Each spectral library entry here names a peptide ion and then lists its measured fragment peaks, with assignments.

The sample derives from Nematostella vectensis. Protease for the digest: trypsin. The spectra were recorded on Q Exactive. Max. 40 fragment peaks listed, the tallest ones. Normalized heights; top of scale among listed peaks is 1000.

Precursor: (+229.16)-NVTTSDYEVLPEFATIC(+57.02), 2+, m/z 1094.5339
-----
(120.080 236) [Imm-F]
(136.075 267) [Imm-Y]
(140.047 121)
(162.021 74)
(175.118 106)
(179.048 547) [y1]
(187.143 103)
(198.075 192)
(199.107 174) [internal PE-CO]
(227.102 798) [internal PE]
(230.169 338) [intact tag]
(292.131 159) [y2]
(293.112 104) [internal YE]
(302.148 160)
(344.212 85) [b1]
(346.174 74)
(374.169 339) [internal PEF]
(376.275 109)
(443.279 187) [b2]
(445.207 167) [internal PEFA]
(473.326 108)
(522.275 103)
(528.243 361)
(544.327 117) [b3]
(546.254 90) [internal PEFAT]
(570.272 120)
(641.326 80)
(645.374 117) [b4]
(732.404 129) [b5]
(786.450 125)
(847.432 534) [b6]
(890.492 116)
(1010.496 224) [b7]
(1012.550 119)
(1044.549 96)
(1062.556 201)
(1111.539 94) [a8]
(1139.538 1000) [b8]
(1238.604 817) [b9]
(1351.690 597) [b10]
-----
How sure: 0.99

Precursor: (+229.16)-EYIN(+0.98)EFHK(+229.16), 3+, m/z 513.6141
-----
(102.055 170) [Imm-E]
(110.071 1000) [Imm-H]
(111.073 29) [Imm-H 13C]
(120.081 748) [Imm-F]
(136.075 93) [Imm-Y]
(156.076 108)
(166.061 42)
(175.119 43)
(176.159 54)
(202.083 37)
(217.081 44) [internal N(+0.98)E-CO]
(219.146 39)
(230.170 538) [intact tag]
(234.168 45)
(245.076 62) [internal N(+0.98)E]
(256.669 41)
(257.141 67) [internal FH-CO]
(268.107 47)
(285.134 118) [internal FH]
(313.186 34)
(356.204 64)
(359.212 333) [b1]
(375.272 41)
(376.275 991) [y1]
(494.280 100) [a2]
(495.323 87) [y2-H2O]
(522.275 551) [b2]
(607.363 95) [a3]
(635.358 258) [b3]
(652.384 36)
(660.401 321) [y3]
(750.385 573) [b4]
(771.433 126) [y4-H2O]
(789.444 99) [y4]
(851.431 76) [a5]
(879.427 409) [b5]
(904.470 137) [y5]
(998.500 80) [a6]
(1026.496 72) [b6]
(1381.694 31)
-----
How sure: 0.99

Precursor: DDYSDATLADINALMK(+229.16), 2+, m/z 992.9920
-----
(110.071 96)
(136.075 1000) [Imm-Y]
(156.077 64)
(173.091 63) [internal AT]
(187.144 65)
(202.107 81)
(203.066 129) [a2]
(230.170 461) [intact tag]
(231.061 151) [b2]
(251.102 157) [internal YS]
(270.108 101) [internal DAT-H2O]
(274.102 71) [internal SDA]
(288.118 95) [internal DAT]
(299.171 76) [internal INA]
(339.129 62)
(348.117 147)
(357.140 129)
(366.128 147) [a3]
(375.151 59) [internal SDAT]
(376.113 60) [b3-H2O]
(376.275 747) [y1]
(394.124 134) [b3]
(433.296 66)
(437.166 67) [internal YSDA]
(463.145 92) [b4-H2O]
(481.155 90) [b4]
(485.234 80)
(507.315 607) [y2]
(578.172 72) [b5-H2O]
(620.399 379) [y3]
(691.435 299) [y4]
(732.242 68)
(750.255 113) [b7-H2O]
(768.265 56) [b7]
(805.478 496) [y5]
(918.564 362) [y6]
(1033.590 480) [y7]
(1104.626 644) [y8]
(1217.709 311) [y9]
(1318.754 182) [y10]
-----
How sure: 0.99